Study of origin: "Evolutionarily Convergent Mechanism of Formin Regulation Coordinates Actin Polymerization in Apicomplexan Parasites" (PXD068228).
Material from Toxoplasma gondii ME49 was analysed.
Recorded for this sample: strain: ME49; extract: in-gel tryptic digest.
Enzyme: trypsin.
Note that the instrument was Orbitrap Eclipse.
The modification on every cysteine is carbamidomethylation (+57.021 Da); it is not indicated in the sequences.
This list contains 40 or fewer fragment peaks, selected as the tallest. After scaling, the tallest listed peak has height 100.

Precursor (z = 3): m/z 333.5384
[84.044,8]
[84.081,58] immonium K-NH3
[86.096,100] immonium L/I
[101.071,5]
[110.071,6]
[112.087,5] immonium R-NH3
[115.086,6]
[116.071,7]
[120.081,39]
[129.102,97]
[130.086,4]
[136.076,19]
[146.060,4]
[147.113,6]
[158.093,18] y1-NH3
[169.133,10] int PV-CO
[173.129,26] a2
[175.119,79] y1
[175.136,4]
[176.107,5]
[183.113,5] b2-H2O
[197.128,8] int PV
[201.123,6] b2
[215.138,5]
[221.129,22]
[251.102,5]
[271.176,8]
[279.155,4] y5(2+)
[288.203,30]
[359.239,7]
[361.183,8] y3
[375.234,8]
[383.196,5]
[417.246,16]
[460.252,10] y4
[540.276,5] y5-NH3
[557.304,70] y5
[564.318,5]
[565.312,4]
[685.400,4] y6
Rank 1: LSLKPVADR, probability 0.99
PTMs: none | Molecular formula: C44H79N13O13 | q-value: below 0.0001 | From protein: Phosphoglycerate kinase (PGKII, S8FB50) | Protein positions: 262-270